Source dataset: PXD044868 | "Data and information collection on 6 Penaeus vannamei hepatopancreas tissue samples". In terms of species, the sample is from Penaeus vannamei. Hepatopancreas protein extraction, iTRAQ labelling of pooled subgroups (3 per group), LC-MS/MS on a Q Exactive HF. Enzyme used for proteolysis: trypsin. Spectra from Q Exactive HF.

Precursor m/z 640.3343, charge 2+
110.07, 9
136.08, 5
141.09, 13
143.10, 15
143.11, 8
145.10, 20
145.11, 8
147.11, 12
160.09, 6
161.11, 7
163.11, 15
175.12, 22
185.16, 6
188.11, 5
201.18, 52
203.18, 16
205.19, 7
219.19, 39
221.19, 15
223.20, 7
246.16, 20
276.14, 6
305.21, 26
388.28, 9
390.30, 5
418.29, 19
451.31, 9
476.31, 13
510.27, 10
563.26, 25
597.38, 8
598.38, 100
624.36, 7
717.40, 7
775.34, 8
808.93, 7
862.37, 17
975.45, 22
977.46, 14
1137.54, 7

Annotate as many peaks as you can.
y1 = 175.12 | y2 = 246.16 | a1 = 390.30 | b1 = 418.29 | y5 = 563.26 | b4 = 717.40 | y7 = 775.34 | y8 = 862.37

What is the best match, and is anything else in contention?
[+304.2054]-ISPDMGEAR (almost certain)